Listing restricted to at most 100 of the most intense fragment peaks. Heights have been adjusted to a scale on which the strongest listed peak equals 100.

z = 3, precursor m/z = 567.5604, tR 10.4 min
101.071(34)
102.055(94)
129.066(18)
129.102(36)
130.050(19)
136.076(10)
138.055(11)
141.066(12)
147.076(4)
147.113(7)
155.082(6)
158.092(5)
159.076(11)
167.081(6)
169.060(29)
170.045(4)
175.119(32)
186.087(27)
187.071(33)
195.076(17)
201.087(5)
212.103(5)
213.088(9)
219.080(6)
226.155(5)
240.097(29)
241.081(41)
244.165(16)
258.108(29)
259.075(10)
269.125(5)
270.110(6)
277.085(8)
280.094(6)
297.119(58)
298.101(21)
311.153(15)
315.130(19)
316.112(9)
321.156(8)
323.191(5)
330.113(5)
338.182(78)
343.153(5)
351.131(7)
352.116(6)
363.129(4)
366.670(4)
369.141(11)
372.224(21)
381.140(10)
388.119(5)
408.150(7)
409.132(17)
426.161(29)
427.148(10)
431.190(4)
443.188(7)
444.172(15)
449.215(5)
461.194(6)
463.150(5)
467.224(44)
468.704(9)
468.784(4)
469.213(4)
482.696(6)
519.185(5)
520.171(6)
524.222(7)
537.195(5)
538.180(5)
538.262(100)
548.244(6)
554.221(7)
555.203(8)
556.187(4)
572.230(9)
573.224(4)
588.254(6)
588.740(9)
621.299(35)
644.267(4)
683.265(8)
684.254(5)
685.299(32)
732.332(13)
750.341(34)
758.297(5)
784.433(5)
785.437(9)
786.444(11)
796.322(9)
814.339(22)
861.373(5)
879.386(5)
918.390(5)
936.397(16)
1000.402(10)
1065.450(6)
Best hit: EGQEQEGEEM[Oxidation]AEYR (prob. 99%)
Modified residues: oxidation on M10
Monoisotopic mass: 1699.6632 Da
Share of listed intensity explained: 66%
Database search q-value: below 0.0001
Measured neutral mass: 1699.659 Da
Residues the ladder does not order: E1-G2
Identified fragments:
- 175.119: y1
- 338.182: y2
- 467.224: y3
- 538.262: y4
- 685.299: y5
- 343.153: y5^2
- 814.339: y6
- 1000.402: y8
- 187.071: b2
- 315.130: b3
- 444.172: b4
- 572.230: b5
- 758.297: b7
- 158.092: y1-NH3
- 321.156: y2-NH3
- 449.215: y3-H2O
- 621.299: y5-CH4SO
- 311.153: y5-CH4SO^2
- 750.341: y6-CH4SO
- 796.322: y6-H2O
- 879.386: y7-CH4SO
- 1065.450: y9-CH4SO
- 169.060: b2-H2O
- 297.119: b3-H2O
- 298.101: b3-NH3
- 426.161: b4-H2O
- 427.148: b4-NH3
- 554.221: b5-H2O
- 555.203: b5-NH3
- 683.265: b6-H2O
- 102.055: a1
- 159.076: a2
- 186.087: GQ internal
- 201.087: AE internal
- 219.080: M[Oxidation]A internal
- 240.097: QE-H2O internal
- 258.108: QE internal
- 259.075: EM[Oxidation]-H2O internal
- 277.085: EM[Oxidation] internal
- 316.112: EGE internal
- 443.188: GQEQ internal
- 463.150: GEEM[Oxidation] internal
- 101.071: imm Q
- 136.076: imm Y

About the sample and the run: Cleaved with trypsin. The data come from Orbitrap Exploris 480.